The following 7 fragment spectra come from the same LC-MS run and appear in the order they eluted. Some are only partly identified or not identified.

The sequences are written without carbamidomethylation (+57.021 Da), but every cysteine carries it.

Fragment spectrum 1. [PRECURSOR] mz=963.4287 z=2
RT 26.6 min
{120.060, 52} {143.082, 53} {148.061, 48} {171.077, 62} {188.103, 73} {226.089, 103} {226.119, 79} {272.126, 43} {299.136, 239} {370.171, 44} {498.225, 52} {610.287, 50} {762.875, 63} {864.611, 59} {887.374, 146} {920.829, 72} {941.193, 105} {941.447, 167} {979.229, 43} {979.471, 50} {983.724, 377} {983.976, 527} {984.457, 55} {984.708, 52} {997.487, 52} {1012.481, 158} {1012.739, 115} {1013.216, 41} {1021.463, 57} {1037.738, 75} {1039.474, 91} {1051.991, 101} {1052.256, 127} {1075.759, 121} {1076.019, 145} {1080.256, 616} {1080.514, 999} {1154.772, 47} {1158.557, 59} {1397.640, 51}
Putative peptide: AAEPPAENTSAPEAEQGGAE
Est. probability: 60%
Lower-ranked matches: anything else, probability 40%
Precursor neutral mass: 1924.843 Da
Fragment ions: 143.08 b2 | 148.06 y1 | 272.13 b3 | 887.37 y9 | 1021.46 b11-H2O | 1039.47 b11

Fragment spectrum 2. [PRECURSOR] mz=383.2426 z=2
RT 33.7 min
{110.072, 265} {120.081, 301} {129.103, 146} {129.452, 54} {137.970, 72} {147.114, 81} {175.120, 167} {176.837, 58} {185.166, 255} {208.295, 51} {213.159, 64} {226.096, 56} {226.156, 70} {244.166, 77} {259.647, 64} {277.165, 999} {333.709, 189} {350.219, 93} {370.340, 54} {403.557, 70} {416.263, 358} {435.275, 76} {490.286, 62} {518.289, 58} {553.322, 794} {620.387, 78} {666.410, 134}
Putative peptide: LVHGLAR
Est. probability: 35%
Lower-ranked matches: anything else, probability 65%
Precursor neutral mass: 764.471 Da
Fragment ions: 110.07 immonium H | 175.12 y1 | 185.17 a2 | 213.16 b2 | 277.17 y5++ | 350.22 b3 | 416.26 y4 | 553.32 y5

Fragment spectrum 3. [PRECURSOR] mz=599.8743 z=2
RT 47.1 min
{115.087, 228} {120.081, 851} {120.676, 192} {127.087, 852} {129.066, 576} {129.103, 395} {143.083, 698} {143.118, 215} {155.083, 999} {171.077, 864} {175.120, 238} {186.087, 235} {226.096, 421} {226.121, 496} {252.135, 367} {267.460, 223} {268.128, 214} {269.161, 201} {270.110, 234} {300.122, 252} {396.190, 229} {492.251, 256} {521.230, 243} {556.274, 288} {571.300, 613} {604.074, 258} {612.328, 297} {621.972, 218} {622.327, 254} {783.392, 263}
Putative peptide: not identified
Precursor neutral mass: 1197.734 Da

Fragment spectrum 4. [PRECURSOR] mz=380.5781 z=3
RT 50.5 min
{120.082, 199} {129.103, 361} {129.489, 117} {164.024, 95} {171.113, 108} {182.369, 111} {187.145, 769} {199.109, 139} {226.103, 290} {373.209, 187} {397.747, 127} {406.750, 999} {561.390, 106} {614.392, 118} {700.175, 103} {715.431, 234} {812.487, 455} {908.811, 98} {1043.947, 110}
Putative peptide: ITIPTIKPEK
Est. probability: 80%
Lower-ranked matches: anything else, probability 20%
Precursor neutral mass: 1138.712 Da
Fragment ions: 129.10 y1-H2O | 171.11 internal-PT-CO | 187.15 a2 | 199.11 internal-PT | 373.21 y3 | 397.75 y7-H2O++ | 406.75 y7++ | 614.39 y5 | 715.43 y6 | 812.49 y7

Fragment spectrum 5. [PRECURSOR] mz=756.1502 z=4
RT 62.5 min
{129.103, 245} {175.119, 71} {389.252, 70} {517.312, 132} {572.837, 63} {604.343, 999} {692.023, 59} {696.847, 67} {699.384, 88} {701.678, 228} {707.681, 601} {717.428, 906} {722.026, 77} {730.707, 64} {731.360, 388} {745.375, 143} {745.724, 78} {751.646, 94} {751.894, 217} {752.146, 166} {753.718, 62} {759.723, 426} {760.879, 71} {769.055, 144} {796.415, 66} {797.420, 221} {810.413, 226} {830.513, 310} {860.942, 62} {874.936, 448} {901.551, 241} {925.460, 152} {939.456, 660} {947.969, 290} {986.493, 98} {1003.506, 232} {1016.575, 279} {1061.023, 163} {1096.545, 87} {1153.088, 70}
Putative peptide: VQPVCLASTRDLDPPADDLQIIITGWK
Est. probability: 60%
Lower-ranked matches: anything else, probability 40%
Precursor neutral mass: 3020.572 Da
Fragment ions: 129.10 y1-H2O | 604.34 y5 | 717.43 y6 | 751.65 precursor-H2O++++ | 751.89 precursor-NH3++++ | 752.15 precursor-NH3++++ 13C | 830.51 y7 | 860.94 b16++ | 939.46 b9-NH3 | 1096.55 b20++ | 1153.09 b21++

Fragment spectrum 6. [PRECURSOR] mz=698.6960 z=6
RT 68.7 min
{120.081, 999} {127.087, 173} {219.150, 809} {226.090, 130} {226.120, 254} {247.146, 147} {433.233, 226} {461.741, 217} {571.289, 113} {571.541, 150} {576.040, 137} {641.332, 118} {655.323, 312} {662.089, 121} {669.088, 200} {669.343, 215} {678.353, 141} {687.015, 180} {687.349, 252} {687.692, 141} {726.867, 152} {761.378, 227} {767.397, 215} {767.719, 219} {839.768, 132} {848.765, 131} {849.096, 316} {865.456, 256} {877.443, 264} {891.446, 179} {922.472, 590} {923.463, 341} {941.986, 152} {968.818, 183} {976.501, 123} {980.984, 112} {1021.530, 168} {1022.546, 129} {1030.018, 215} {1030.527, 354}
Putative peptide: FVPQEMGPHTVNVKYRGQHVPGSPFQFTVGPLGEGGAHK
Est. probability: 60%
Lower-ranked matches: anything else, probability 40%
Precursor neutral mass: 4186.132 Da
Fragment ions: 120.08 immonium F | 219.15 a2 | 226.12 internal-PQ | 247.15 b2 | 433.23 y9++ | 461.74 y10++ | 655.32 y7 | 865.46 y9 | 922.47 y10 | 941.99 y19++ | 1021.53 y11

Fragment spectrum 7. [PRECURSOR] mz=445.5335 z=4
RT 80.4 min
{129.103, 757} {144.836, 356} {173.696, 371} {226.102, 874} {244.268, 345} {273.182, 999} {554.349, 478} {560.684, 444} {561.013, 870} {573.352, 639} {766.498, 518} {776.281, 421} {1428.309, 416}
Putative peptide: VFRGIVDILHQKLLK
Est. probability: 90%
Lower-ranked matches: -
Elemental formula: C84H143N23O19 | Calculated mass: 1778.0931 Da | Bonds covered: 4 of 14 | Precursor neutral mass: 1778.105 Da
Fragment ions: 129.10 y1-H2O | 554.35 y9++ | 560.68 y14+++ | 561.01 y14+++ 13C | 573.35 b5 | 766.50 y6

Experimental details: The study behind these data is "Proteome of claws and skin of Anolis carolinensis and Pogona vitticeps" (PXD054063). The study covers Anolis carolinensis and Pogona vitticeps. The study tests whether genes linked to claws (hair keratin homologs and epidermal differentiation complex genes EDYM1 and EDCCs) are expressed as proteins in lizard claws. Claws or claw-bearing toes and skin of the green anole and bearded dragon were compared by shotgun proteomics. The protease here was trypsin. Run on Orbitrap Exploris 480, fragmented with HCD.